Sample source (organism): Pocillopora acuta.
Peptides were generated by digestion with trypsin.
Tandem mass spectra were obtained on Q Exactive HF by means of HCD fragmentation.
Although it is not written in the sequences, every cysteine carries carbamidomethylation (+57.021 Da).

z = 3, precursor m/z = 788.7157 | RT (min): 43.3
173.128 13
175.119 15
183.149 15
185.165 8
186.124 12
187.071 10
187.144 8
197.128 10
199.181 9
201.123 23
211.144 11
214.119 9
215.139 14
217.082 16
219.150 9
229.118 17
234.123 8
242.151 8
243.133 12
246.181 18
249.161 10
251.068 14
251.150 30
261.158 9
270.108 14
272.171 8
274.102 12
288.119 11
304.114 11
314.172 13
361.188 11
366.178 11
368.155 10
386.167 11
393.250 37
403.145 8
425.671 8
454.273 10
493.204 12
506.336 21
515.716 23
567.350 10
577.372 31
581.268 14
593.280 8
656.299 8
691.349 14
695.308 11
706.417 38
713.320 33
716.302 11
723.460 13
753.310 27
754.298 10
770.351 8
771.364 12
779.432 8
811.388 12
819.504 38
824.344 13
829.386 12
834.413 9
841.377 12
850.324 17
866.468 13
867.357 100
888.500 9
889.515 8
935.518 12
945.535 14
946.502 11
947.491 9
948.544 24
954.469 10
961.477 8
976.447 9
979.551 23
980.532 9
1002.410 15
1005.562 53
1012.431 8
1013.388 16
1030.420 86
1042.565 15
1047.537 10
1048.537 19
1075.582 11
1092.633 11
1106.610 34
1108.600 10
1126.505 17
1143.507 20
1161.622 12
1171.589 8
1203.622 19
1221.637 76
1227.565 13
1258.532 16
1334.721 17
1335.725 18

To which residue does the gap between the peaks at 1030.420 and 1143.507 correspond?
A residue mass of 113.084, that of leucine or isoleucine (L/I), matches the observed gap of 113.087.

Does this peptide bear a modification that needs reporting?
The answer is no.

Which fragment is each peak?
ion	m/z
b8	867.357
b9	1030.420
y11	1221.637
y9	1005.562
y7	819.504
y6	706.417
y3	393.250
y10	1106.610
y5	577.372
b2	251.150
b7	753.310
y8	948.544
b9++	515.716
LD-CO internal	201.123
y4	506.336
b10	1143.507
y11-H2O	1203.622
y2	246.181
y12	1334.721
LD internal	229.118
b8-NH3	850.324
b9-NH3	1013.388
DT internal	217.082
b11	1258.532
EL-CO internal	215.139
TGE-H2O internal	270.108
b5	581.268
LEA internal	314.172
EL internal	243.133
DTG internal	274.102
b3	366.178
TGE internal	288.119
GE internal	187.071
b7-H2O++	368.155
y3++	197.128
LF internal	261.158
b8-NH3++	425.671
DTGE internal	403.145

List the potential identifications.
LHDTNGDNYLDTGELEALFVK
ID confidence: near certain, 99%
Not ruled out: -
Looks chimeric with: SGPGDALLDLYGISAK, charge 2, m/z 788.91; its peaks: y8 866.468, y9 979.551, y10 1092.633, y13 1335.725